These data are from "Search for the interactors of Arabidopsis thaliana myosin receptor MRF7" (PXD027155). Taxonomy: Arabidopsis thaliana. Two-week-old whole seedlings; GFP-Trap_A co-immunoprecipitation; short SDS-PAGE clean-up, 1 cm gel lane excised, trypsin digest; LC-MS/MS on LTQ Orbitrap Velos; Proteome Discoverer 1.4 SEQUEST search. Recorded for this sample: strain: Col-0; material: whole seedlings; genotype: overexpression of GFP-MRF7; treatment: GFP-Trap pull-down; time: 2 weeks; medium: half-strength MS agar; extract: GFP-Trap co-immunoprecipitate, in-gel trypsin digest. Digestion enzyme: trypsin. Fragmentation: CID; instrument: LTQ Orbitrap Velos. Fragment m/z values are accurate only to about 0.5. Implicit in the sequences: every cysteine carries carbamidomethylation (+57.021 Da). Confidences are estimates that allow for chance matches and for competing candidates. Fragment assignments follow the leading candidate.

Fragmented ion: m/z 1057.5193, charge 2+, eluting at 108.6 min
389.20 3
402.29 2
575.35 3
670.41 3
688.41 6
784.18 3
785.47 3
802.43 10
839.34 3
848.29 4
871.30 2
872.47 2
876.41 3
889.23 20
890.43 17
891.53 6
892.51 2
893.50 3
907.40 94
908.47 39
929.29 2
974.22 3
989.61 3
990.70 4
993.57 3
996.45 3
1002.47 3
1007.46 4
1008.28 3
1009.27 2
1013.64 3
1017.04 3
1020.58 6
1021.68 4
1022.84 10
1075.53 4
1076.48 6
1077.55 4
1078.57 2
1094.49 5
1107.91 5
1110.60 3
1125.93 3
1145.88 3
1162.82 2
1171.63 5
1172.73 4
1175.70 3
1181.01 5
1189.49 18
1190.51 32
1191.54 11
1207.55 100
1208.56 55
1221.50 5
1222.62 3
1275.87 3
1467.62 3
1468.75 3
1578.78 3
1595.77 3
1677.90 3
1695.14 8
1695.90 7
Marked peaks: 389.20: y3, 889.23: b7-H2O, 907.40: b7, 908.47: b7 isotope, 1002.47: b8-H2O, 1007.46: y9, 1008.28: y9 isotope, 1020.58: b8, 1021.68: b8 isotope, 1076.48: y10-H2O, 1094.49: y10, 1189.49: y11-H2O, 1190.51: y11-NH3, 1191.54: y11-NH3 isotope, 1207.55: y11, 1208.56: y11 isotope, 1222.62: b10
Proposed peptide: MLQ(deam)CIFLISDSGEVMLEK
Conf.: 40%
Other possibilities: MLQ(deam)CIFLLSDSGEVMLEK (confidence 40%)
The I/L forms fit the peaks equally well.
Precursor neutral mass: 2113.024 Da